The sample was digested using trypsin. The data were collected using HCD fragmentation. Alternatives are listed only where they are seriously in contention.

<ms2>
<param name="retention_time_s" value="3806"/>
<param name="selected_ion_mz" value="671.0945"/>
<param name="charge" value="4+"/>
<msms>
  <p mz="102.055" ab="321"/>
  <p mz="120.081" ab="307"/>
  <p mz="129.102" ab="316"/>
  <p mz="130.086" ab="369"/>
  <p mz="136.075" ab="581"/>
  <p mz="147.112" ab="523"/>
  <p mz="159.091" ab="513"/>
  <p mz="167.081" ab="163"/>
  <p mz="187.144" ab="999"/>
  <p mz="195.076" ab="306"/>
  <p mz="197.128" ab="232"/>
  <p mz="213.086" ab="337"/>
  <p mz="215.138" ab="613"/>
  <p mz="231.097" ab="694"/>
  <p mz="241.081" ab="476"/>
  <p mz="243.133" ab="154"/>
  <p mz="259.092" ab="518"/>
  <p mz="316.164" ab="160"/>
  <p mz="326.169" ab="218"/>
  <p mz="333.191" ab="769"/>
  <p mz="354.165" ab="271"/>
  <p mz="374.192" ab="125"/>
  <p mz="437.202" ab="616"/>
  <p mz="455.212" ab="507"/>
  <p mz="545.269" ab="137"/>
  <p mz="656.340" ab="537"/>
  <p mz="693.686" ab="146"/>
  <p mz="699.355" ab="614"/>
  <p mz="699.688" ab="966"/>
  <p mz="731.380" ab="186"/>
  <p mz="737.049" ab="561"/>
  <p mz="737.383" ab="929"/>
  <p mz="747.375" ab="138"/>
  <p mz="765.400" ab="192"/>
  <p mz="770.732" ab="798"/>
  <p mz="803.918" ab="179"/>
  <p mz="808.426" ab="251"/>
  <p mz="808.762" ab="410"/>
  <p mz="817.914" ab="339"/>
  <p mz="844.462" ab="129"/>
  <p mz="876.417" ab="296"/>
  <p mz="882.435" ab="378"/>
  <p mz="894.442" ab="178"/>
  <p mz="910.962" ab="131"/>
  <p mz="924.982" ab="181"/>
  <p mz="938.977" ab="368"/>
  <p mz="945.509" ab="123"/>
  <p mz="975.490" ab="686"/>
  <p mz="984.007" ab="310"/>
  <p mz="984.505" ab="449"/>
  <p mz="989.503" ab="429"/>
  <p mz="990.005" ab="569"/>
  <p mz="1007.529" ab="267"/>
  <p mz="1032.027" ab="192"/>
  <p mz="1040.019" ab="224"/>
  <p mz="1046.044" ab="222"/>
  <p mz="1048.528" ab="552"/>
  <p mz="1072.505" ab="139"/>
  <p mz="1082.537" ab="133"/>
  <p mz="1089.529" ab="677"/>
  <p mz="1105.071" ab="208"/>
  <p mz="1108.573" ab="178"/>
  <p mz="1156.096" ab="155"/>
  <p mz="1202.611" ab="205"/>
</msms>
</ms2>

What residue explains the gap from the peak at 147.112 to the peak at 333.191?
Peak-to-peak difference 186.079; matches tryptophan (W), residue mass 186.079.

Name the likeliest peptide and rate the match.
- EELTLEGIRQFYINVEREEWK, 99%

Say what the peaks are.
a(1) 102.055; imm F 120.081; y(1)-H2O 129.102; y(1)-NH3 130.086; imm Y 136.075; y(1) 147.112; imm W 159.091; internal LT-CO 187.144; internal LT-H2O 197.128; internal LT 215.138; a(2) 231.097; b(2)-H2O 241.081; internal EL 243.133; b(2) 259.092; y(2)-NH3 316.164; y(2) 333.191; b(3)-H2O 354.165; y(5)++ 374.192; b(4)-H2O 455.212; y(8)++ 545.269; y(15)+++ 656.340; y(16)+++ 699.355; y(16)+++ M+1 699.688; y(17)+++ 737.049; y(17)+++ M+1 737.383; y(5) 747.375; y(18)+++ 770.732; y(19)+++ 808.426; y(19)+++ M+1 808.762; y(6) 876.417; y(7) 975.490; y(15)++ 984.007; y(15)++ M+1 984.505; y(16)-NH3++ 1040.019; b(17)++ 1046.044; y(16)++ 1048.528; y(8)-NH3 1072.505; y(8) 1089.529; y(17)++ 1105.071; y(9) 1202.611

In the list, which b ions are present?
b2 and b17.

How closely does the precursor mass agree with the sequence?
Theoretical m/z 671.0947; mass error -0.3 ppm.

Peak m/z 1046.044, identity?
mz=1046.044; ion=b(17)++; description=the first 17 residues (EELTLEGIRQFYINVER), charge 2+

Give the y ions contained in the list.
y1, y2, y5, y6, y7, y8, y9, y15, y16, y17, y18 and y19.